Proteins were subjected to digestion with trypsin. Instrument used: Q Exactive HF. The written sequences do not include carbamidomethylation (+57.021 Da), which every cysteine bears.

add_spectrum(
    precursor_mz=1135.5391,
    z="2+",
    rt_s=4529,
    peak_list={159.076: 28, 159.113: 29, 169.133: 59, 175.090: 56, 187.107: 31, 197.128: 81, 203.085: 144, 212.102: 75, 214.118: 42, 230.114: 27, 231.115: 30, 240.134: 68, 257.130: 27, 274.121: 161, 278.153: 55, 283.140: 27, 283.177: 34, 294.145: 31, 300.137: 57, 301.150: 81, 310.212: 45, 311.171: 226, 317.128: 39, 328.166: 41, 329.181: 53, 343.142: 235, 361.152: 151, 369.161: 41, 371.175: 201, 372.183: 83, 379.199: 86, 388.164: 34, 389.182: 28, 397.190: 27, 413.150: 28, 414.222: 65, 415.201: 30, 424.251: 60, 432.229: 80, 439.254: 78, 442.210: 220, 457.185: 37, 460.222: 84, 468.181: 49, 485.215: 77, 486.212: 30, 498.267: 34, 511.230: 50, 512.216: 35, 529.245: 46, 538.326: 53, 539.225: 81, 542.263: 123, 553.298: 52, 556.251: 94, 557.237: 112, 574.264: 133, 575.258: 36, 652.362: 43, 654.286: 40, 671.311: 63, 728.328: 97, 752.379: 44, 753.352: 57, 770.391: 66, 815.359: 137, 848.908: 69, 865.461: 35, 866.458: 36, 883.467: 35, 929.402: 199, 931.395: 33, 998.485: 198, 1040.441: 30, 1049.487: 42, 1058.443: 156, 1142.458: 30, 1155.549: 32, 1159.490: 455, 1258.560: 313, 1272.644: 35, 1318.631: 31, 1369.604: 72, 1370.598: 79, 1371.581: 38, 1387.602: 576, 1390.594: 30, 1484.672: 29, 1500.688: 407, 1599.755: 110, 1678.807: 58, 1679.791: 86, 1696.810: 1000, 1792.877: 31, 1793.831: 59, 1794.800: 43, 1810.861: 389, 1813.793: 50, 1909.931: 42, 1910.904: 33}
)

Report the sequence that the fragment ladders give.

Since the precursor at m/z 1135.5391 has charge 2+, its neutral mass is 2269.064 Da.

Series: y; read from: C-terminus; start: water plus a proton (19.018):
y2 278.153: +259.135 = a gap that may be K + M (this step gives no order)
y3 379.199: +101.046 = T
y4 542.263: +163.064 = Y
y ion 728.328: +186.065 = a gap that may be W, or A + D, or E + G (this step gives no order)
y ion 815.359: +87.031 = S
y ion 929.402: +114.043 = N
y ion 1058.443: +129.041 = E
y ion 1159.490: +101.047 = T
y ion 1258.560: +99.070 = V
y ion 1387.602: +129.042 = E
y ion 1500.688: +113.086 = L/I
y ion 1696.810: +196.122 = a gap that may be P + V (this step gives no order)
y ion 1810.861: +114.051 = N
y ion 1909.931: +99.070 = V
From the final y ion to the whole peptide (MH+): 360.14 = an open gap

The b series goes from the N-terminus, and its starting value is a proton (1.007):
b2 203.085: +202.078 = a gap that may be A + M, or D + S, or T + T (this step gives no order)
b3 274.121: +71.036 = A
b4 361.152: +87.031 = S
b5 460.222: +99.070 = V
b6 574.264: +114.042 = N
b7 671.311: +97.047 = P
b8 770.391: +99.080 = V
b9 883.467: +113.076 = L/I
b ion 1599.755: +716.288 = an open gap

b 1599.755 plus y 728.328 differs from the neutral mass plus two protons by 57.00 = G
b 1599.755 plus y 542.263 differs from the neutral mass plus two protons by 129.06 = E

That gives [202.078]ASVNPVLEVTENSGEYT[259.135]; these steps do not settle the rest. Each L may be isoleucine.

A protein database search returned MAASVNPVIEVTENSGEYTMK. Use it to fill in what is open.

202.078: MA, 202.078 by calculation
259.135: MK, 259.135 by calculation
The peptide's calculated mass is 2269.061 Da.

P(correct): 0.99
Assigned peaks: 159.076 is int. AS; 159.113 is int. SV-CO; 169.133 is int. PV-CO; 175.090 is a2; 187.107 is int. SV; 197.128 is int. PV; 203.085 is b2; 212.102 is int. NP; 214.118 is int. VN; 230.114 is int. AAS; 274.121 is b3; 278.153 is y2; 283.140 is int. SVN-H2O; 301.150 is int. SVN; 310.212 is int. PVI; 311.171 is int. VNP; 329.181 is int. AASV; 343.142 is b4-H2O; 361.152 is b4; 379.199 is y3; 432.229 is a5; 439.254 is int. PVIE; 442.210 is b5-H2O; 460.222 is b5; 538.326 is int. PVIEV; 542.263 is y4; 556.251 is b6-H2O; 557.237 is b6-NH3; 574.264 is b6; 654.286 is b7-NH3; 671.311 is b7; 728.328 is y6; 752.379 is b8-H2O; 753.352 is b8-NH3; 770.391 is b8; 815.359 is y7; 848.908 is y15++; 865.461 is b9-H2O; 866.458 is b9-H2O isotope; 883.467 is b9; 929.402 is y8; 1040.441 is y9-H2O; 1058.443 is y9; 1142.458 is y10-NH3; 1159.490 is y10; 1258.560 is y11; 1369.604 is y12-H2O; 1370.598 is y12-H2O isotope; 1387.602 is y12; 1500.688 is y13; 1599.755 is b16; 1678.807 is y15-H2O; 1679.791 is y15-NH3; 1696.810 is y15; 1793.831 is y16-NH3; 1810.861 is y16; 1909.931 is y17